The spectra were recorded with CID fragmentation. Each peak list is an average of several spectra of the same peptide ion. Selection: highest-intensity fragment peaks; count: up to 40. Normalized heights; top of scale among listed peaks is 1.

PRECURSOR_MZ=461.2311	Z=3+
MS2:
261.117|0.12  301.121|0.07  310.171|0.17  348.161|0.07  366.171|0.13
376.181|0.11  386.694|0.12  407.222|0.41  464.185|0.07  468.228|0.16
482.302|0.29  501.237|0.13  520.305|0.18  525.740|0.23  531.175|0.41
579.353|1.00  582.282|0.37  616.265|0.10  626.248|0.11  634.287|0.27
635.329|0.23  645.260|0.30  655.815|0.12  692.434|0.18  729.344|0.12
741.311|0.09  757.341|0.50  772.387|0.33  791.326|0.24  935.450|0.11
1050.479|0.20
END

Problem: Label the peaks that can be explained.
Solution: [(310.171, "y2 +YK"), (407.222, "y3 +P"), (520.305, "y4 +I"), (635.329, "y5 +D"), (772.387, "y6 +H"), (386.694, "y6(2+)"), (935.450, "y7 +Y"), (468.228, "y7(2+)"), (1050.479, "y8 +D"), (525.740, "y8(2+)"), (582.282, "y9(2+) +L"), (655.815, "y10(2+) +F"), (366.171, "int HDI"), (376.181, "int FLD"), (531.175, "int DYHD")]

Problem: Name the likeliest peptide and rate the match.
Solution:
- AFLDYHDIPYK (near certain)

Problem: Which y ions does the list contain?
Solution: y2, y3, y4, y5, y6, y7, y8, y9 and y10.

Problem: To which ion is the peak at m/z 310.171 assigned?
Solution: m/z 310.171, ion y2, the last 2 residues (YK), charge 1+.